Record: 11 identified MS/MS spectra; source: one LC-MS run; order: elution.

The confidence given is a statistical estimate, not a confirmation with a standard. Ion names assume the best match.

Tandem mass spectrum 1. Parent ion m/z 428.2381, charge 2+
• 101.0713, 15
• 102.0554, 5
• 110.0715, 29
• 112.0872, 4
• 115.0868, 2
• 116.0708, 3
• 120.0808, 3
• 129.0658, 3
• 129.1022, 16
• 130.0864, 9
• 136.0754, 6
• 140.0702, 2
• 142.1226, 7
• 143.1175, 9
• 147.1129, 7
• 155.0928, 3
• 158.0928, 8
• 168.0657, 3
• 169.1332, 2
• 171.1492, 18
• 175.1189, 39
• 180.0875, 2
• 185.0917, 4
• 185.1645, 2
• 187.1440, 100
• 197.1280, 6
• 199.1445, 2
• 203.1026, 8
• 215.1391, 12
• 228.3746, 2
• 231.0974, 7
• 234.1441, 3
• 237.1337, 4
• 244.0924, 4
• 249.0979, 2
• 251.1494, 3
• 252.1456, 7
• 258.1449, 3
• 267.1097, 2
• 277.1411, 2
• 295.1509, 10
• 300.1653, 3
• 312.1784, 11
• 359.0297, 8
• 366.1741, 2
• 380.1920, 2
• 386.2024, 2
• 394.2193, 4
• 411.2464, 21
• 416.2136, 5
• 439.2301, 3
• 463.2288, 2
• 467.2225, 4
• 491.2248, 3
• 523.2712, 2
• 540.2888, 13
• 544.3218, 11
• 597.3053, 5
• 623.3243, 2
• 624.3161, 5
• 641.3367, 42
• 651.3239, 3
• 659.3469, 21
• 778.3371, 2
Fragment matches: y1 175.12; y2 312.18; y3 411.25; y4 540.29; y5 641.34; b2 215.14; y1-NH3 158.09; y2-NH3 295.15; y3-NH3 394.22; y5-H2O 623.32; y5-NH3 624.32; b2-H2O 197.13; a2 187.14; int TE-CO 203.10; int TE 231.10; int VH 237.13; int EVH 366.17; int TEVH 467.22; E immonium 102.06; H immonium 110.07; R-NH3 immonium 112.09
Peptide call: TLTEVHR
Confidence: confident, 99%
Mass error: +0.7 ppm; Intensity explained: 60%

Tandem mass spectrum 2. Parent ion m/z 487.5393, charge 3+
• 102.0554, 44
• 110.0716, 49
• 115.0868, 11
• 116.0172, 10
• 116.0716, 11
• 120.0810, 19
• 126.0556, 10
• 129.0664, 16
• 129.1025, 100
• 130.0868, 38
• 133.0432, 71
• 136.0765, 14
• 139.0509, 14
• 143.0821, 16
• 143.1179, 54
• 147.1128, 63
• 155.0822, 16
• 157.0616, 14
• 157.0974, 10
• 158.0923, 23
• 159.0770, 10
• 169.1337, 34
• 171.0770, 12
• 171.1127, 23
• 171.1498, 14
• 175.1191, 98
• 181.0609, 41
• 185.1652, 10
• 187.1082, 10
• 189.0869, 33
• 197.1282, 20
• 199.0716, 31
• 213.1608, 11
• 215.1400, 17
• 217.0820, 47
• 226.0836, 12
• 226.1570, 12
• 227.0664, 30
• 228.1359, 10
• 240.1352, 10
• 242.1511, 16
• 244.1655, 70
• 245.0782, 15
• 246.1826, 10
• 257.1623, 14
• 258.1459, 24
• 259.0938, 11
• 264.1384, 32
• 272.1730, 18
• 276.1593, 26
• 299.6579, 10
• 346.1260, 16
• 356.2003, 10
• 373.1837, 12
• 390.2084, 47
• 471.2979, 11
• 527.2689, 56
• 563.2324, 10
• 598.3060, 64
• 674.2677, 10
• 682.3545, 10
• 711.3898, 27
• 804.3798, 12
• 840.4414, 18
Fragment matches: y1 175.12; y3 390.21; y4 527.27; y4 2+ 264.14; y5 598.31; y5 2+ 299.66; y6 711.39; y6 2+ 356.20; y7 840.44; b2 245.08; y1-NH3 158.09; y3-NH3 373.18; b2-H2O 227.07; a1 102.06; a2 217.08; int SEE 346.13; H immonium 110.07; C(cam) immonium 133.04
Peptide call: EDC(cam)SEELAHNTR
Confidence: confident, 99%
Mass error: -2.5 ppm; Intensity explained: 41%

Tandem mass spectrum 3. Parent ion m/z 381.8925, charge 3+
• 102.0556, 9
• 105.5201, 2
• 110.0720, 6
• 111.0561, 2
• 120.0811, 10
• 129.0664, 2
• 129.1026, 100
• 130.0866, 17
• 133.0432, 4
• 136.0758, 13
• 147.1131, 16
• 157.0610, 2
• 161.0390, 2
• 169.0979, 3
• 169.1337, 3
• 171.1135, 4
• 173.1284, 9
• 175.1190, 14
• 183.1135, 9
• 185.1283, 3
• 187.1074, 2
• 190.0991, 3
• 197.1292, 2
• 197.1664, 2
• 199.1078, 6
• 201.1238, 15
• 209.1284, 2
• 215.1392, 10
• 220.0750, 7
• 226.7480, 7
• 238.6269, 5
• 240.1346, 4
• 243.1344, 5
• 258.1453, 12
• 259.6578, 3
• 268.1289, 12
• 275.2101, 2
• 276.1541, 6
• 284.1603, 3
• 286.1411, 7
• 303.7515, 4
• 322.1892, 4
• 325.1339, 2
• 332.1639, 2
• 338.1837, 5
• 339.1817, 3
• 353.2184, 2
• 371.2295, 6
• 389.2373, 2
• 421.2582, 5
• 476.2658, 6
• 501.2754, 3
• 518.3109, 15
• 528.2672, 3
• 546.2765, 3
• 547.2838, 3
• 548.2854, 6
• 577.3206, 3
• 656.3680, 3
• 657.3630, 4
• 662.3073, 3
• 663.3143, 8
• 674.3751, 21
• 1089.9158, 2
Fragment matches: y1 147.11; y2 276.15; y3 389.24; y4 476.27; y5 577.32; y6 674.38; b2 243.13; y1-H2O 129.10; y1-NH3 130.09; y2-H2O 258.15; y3-H2O 371.23; y6-H2O 656.37; a2 215.14; int PTS-H2O 268.13; int PTS 286.14; int PTSIE 528.27; E immonium 102.06
Peptide call: IEVKPTSIEK
Confidence: confident, 98%
Mass error: +0.9 ppm; Intensity explained: 51%

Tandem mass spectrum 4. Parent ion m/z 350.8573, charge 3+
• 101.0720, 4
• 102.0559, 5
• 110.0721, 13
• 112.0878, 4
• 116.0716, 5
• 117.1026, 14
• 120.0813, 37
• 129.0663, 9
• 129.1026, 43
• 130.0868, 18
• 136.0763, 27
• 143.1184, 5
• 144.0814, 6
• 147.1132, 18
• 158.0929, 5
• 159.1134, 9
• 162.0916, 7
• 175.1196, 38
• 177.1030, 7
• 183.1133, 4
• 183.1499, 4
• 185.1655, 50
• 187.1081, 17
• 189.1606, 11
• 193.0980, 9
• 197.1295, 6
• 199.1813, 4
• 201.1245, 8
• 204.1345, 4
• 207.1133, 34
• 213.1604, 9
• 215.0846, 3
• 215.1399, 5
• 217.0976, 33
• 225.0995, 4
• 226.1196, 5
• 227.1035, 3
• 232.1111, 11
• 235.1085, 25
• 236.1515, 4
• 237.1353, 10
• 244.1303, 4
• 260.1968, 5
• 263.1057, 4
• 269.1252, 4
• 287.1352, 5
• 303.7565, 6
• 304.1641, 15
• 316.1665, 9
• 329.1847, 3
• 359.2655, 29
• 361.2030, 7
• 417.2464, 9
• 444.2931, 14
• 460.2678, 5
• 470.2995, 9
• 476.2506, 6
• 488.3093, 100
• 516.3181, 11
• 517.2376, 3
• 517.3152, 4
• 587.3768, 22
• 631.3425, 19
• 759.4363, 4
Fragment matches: y1 175.12; y2 304.16; y3 417.25; y4 516.32; y5 631.34; y6 759.44; b2 129.07; y1-NH3 158.09; y2-NH3 287.14; b5-H2O 517.24; a2 101.07; E immonium 102.06; R-NH3 immonium 112.09; Y immonium 136.08
Peptide call: AGYKDVIER
Confidence: confident, 99%
Mass error: -0.5 ppm; Intensity explained: 19%

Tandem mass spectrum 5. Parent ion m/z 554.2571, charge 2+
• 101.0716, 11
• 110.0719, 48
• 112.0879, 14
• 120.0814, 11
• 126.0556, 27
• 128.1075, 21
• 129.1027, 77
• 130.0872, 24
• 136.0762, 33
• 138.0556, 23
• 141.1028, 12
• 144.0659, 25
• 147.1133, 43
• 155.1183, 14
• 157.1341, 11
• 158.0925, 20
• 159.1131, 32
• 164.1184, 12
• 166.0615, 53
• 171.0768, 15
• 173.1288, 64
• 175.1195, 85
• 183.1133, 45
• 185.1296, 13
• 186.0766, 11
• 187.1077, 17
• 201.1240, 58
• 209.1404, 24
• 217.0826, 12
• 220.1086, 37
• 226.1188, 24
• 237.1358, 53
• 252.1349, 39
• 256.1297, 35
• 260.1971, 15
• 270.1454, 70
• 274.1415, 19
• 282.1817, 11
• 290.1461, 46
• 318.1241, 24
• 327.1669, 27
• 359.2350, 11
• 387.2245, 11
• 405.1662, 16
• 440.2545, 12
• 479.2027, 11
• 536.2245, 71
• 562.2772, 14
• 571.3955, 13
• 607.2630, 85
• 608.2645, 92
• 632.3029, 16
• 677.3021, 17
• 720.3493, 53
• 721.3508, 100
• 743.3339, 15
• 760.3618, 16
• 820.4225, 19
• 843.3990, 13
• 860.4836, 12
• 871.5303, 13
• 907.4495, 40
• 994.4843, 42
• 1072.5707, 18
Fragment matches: y1 175.12; y4 562.28; y5 677.30; b2 217.08; y1-NH3 158.09; R-NH3 immonium 112.09
Peptide call: TDTIDINC(cam)R
Confidence: fairly confident, 90%
Mass error: -2.7 ppm; Intensity explained: 8%
Probably co-isolated: ISSVLAGGSC(cam)R, charge 2, m/z 553.78; its peaks: b2 201.12; b4 387.22; y4 479.20; y5 536.22; y6 607.26; y7 720.35

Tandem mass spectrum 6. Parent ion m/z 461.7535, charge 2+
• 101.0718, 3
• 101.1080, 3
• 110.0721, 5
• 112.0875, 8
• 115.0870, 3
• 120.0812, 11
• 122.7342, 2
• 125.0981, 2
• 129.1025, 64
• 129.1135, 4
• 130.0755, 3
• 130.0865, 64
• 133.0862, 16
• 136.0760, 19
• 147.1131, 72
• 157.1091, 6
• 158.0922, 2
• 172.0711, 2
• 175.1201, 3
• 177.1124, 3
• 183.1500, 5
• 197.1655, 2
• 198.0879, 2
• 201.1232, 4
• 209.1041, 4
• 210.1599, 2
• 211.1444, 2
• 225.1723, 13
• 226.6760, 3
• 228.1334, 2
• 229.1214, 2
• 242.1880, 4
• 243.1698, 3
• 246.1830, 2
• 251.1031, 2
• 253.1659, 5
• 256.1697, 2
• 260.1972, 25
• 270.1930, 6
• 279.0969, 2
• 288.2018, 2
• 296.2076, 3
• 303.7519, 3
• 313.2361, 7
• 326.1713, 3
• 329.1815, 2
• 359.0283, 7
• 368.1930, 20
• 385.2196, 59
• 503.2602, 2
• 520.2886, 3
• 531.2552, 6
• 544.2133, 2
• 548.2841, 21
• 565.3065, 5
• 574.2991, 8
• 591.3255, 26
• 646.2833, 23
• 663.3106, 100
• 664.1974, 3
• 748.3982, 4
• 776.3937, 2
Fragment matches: y1 147.11; y2 260.20; b2 270.19; b3 385.22; b4 548.28; b5 663.31; b6 776.39; y1-H2O 129.10; y1-NH3 130.09; y2-H2O 242.19; y2-NH3 243.17; b2-NH3 253.17; b3-NH3 368.19; b4-NH3 531.26; b5-NH3 646.28; a1 129.11; a4 520.29; a6 748.40; int DY-CO 251.10; int DY 279.10; K immonium 101.11; R-NH3 immonium 112.09; Y immonium 136.08
Peptide call: RLDYDLK
Confidence: confident, 98%
Mass error: +0.5 ppm; Intensity explained: 74%

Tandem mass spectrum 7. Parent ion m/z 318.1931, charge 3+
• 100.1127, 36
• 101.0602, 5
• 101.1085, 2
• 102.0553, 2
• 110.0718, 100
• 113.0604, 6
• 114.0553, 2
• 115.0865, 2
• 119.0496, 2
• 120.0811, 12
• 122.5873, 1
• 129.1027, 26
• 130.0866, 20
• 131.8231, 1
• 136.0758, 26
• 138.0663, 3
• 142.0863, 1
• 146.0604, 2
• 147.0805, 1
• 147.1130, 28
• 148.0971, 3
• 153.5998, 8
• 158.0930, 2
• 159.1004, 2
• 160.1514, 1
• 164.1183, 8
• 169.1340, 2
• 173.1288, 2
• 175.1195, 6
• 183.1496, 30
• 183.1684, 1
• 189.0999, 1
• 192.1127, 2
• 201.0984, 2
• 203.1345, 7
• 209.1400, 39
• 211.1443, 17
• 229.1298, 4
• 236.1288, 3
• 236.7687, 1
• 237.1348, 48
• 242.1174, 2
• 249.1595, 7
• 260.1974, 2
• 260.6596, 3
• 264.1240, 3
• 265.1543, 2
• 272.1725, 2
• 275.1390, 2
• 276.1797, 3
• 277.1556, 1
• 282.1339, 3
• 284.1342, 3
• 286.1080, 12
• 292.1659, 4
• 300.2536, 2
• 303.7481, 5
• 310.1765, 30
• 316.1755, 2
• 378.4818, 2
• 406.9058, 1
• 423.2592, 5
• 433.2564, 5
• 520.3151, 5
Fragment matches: y1 147.11; y2 310.18; y3 423.26; y4 520.32; y4 2+ 260.66; b2 237.13; b4 433.26; y1-H2O 129.10; y1-NH3 130.09; y2-H2O 292.17; y2-NH3 2+ 147.08; b3-H2O 316.18; a2 209.14; int PI-CO 183.15; int PI 211.14; int IY-CO 249.16; int IY 277.16; K immonium 101.11; H immonium 110.07; Y immonium 136.08
Peptide call: HVPVPIYK
Confidence: confident, 99%
Mass error: +3.4 ppm; Intensity explained: 69%

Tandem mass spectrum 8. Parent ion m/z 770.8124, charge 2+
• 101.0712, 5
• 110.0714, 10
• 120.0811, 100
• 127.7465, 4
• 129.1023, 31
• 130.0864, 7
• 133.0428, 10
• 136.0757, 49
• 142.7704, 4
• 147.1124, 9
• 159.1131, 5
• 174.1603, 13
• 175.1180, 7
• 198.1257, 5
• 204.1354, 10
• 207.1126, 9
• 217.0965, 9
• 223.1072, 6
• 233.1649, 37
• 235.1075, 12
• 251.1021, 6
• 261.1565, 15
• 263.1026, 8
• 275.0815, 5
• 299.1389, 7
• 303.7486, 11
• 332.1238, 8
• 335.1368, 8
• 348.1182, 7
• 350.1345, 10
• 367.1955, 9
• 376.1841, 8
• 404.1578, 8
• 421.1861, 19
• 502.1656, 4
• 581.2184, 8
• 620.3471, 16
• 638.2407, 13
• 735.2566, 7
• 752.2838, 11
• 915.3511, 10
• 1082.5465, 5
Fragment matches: y1 147.11; y3 421.19; y4 581.22; y5 638.24; y6 752.28; y7 915.35; b2 261.16; b3 376.18; y1-H2O 129.10; y1-NH3 130.09; y3-NH3 404.16; y6-NH3 735.26; a2 233.16; int SY-CO 223.11; int FD-CO 235.11; int SY 251.10; int FD 263.10; int C(cam)N 275.08; int FDS-H2O 332.12; int YNG 335.14; int FDS 350.13; F immonium 120.08; C(cam) immonium 133.04; Y immonium 136.08
Peptide call: IFDSYYNGC(cam)C(cam)NK
Confidence: confident, 99%
Mass error: -1.3 ppm; Intensity explained: 74%

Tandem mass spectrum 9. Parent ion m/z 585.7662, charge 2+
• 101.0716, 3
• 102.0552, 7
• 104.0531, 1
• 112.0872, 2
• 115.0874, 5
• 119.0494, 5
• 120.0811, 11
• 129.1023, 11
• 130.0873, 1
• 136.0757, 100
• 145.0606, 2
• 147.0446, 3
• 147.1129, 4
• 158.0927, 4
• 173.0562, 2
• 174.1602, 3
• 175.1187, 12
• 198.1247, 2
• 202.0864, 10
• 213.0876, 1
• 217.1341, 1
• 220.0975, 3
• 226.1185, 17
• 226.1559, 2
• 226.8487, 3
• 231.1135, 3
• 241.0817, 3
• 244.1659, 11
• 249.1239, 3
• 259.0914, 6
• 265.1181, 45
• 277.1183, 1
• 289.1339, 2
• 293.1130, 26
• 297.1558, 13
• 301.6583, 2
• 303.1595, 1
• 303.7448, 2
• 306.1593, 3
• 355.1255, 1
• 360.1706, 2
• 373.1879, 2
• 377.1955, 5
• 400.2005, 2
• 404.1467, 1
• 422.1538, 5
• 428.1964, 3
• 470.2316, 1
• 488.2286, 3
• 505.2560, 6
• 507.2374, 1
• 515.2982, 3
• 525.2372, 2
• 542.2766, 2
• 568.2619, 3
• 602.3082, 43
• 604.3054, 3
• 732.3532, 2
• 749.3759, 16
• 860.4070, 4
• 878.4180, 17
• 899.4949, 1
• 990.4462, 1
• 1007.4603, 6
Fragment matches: y1 175.12; y2 306.16; y3 377.20; y4 505.26; y5 602.31; y5 2+ 301.66; y6 749.38; y7 878.42; y8 1007.46; b2 293.11; b3 422.15; y1-NH3 158.09; y2-NH3 289.13; y3-NH3 360.17; y4-NH3 488.23; y6-NH3 732.35; y7-H2O 860.41; b3-H2O 404.15; a2 265.12; int PQ-CO 198.12; int PQ 226.12; int EE-H2O 241.08; int EF-CO 249.12; int EE 259.09; int EF 277.12; int PQA 297.16; int FPQ 373.19; int PQAM 428.20; Q immonium 101.07; E immonium 102.06; M immonium 104.05; R-NH3 immonium 112.09; F immonium 120.08; Y immonium 136.08
Peptide call: YEEFPQAMR
Confidence: confident, 99%
Mass error: +0.3 ppm; Intensity explained: 80%

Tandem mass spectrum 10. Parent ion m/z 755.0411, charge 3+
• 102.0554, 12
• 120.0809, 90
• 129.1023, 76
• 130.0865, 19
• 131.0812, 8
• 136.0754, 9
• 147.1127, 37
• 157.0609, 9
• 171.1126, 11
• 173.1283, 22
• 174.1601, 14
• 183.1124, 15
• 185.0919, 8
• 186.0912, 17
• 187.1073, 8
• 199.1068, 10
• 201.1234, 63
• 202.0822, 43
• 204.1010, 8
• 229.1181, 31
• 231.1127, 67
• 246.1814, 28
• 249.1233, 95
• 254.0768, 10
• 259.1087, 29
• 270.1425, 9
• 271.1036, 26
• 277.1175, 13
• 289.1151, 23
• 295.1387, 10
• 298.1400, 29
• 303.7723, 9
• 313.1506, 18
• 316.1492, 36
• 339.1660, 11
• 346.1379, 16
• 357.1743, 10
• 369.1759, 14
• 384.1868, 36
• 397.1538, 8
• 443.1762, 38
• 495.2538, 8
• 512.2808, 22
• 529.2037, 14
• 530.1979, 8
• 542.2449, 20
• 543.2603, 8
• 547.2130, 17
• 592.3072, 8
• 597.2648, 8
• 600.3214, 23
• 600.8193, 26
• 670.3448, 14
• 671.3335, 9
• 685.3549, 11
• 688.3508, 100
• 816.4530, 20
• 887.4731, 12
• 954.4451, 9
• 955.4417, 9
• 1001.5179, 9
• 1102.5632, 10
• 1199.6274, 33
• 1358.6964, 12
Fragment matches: y1 147.11; y2 246.18; y6 688.35; y7 816.45; y8 887.47; y9 1001.52; y10 1102.56; y11 1199.63; y11 2+ 600.32; b2 277.12; y1-H2O 129.10; y1-NH3 130.09; y6-H2O 670.34; y6-NH3 671.33; b2-H2O 259.11; b3-H2O 346.14; b5-H2O 547.21; a1 102.06; a2 249.12; int PT-CO 171.11; int SI-CO 173.13; int SI-H2O 183.11; int PS 185.09; int PT 199.11; int SI 201.12; int SN 202.08; int ID 229.12; int APT 270.14; int SNS-H2O 271.10; int SNS 289.12; int PTN-H2O 295.14; int SID-H2O 298.14; int PTN 313.15; int SID 316.15; int SAPT 357.17; int APTN 384.19; int PSEE 443.18; int PTNAK 512.28; int PSEEV 542.24; F immonium 120.08; y11 2+ isotope 600.82
Peptide call: EFSNSIDISAPTNAKPSEEVK
Confidence: fairly confident, 90%
Mass error: -0.0 ppm; Intensity explained: 80%

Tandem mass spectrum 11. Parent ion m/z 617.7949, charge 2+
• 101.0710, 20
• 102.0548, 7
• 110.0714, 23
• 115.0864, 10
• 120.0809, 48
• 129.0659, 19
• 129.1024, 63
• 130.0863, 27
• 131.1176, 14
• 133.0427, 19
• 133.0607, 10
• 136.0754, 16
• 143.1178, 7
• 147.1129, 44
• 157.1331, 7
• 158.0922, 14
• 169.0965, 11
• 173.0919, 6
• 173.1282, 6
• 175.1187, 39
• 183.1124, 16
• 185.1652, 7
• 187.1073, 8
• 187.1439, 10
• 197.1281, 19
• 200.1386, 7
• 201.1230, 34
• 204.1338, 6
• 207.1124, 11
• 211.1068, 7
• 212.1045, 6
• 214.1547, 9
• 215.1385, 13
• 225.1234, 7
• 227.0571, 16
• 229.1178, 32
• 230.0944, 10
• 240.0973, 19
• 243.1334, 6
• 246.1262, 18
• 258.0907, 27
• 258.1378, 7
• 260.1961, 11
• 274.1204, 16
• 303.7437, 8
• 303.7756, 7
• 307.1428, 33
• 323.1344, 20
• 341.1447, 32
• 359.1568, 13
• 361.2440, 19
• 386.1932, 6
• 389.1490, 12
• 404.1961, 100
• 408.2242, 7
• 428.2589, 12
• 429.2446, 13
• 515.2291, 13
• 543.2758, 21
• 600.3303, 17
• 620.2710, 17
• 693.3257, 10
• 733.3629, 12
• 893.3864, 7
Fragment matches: y1 147.11; y2 307.14; y3 404.20; y5 620.27; y7 893.39; b2 229.12; y1-H2O 129.10; y1-NH3 130.09; y4-H2O 515.23; b2-H2O 211.11; a2 201.12; int DLC(cam) 389.15; E immonium 102.05; C(cam) immonium 133.04
Peptide call: IDLC(cam)LSEPC(cam)K
Confidence: confident, 99%
Mass error: +1.5 ppm; Intensity explained: 37%

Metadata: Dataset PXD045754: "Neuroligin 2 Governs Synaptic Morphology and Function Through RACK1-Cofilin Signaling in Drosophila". The origin of the sample is Drosophila melanogaster. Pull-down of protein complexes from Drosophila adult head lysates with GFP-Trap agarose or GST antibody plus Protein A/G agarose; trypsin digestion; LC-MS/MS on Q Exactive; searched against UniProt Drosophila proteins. Experimental condition: extract: affinity pull-down. Digestion was done with trypsin. Spectra were recorded on Q Exactive using HCD fragmentation.